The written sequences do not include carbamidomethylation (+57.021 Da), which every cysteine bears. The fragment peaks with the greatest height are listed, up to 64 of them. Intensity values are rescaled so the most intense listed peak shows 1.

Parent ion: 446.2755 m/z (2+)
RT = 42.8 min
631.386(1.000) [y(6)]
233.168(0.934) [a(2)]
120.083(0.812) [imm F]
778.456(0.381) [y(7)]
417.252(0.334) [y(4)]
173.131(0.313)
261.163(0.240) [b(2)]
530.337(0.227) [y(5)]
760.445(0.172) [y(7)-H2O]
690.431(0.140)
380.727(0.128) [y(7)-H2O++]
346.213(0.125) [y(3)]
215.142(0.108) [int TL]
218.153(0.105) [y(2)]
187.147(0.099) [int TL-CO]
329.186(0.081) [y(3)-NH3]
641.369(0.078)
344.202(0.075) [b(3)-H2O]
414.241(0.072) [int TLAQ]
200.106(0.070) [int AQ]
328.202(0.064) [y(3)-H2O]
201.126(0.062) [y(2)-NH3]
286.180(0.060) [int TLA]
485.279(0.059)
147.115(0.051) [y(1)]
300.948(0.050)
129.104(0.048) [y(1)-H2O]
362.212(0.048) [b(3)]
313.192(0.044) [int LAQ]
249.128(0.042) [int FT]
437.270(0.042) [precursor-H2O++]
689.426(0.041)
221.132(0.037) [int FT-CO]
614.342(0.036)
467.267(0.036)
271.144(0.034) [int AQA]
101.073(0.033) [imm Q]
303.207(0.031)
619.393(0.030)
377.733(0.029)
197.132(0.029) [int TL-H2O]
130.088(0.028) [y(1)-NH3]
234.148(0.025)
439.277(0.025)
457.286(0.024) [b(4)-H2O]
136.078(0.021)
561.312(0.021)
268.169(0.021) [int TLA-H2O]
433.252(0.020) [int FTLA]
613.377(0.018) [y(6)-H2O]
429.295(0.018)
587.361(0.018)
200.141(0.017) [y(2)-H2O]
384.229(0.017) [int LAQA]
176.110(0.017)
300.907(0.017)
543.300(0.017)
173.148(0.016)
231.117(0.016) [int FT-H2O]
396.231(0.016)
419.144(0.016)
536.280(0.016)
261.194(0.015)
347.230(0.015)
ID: IFTLAQAK - 99%
Modifications: none
Molecular formula: C42H70N10O11
Mass error: +15.6 ppm
Share of listed intensity explained: 84%
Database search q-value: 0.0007
Source protein: Cytidylate kinase (cmk, A0A1D2LVR7)
Residues: 217-224
Measured neutral mass: 890.536 Da
Residues whose order the peaks leave open: none

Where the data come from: The proteins underwent trypsin digestion. The mass spectrometer used was Q Exactive HF-X, with HCD as the fragmentation method.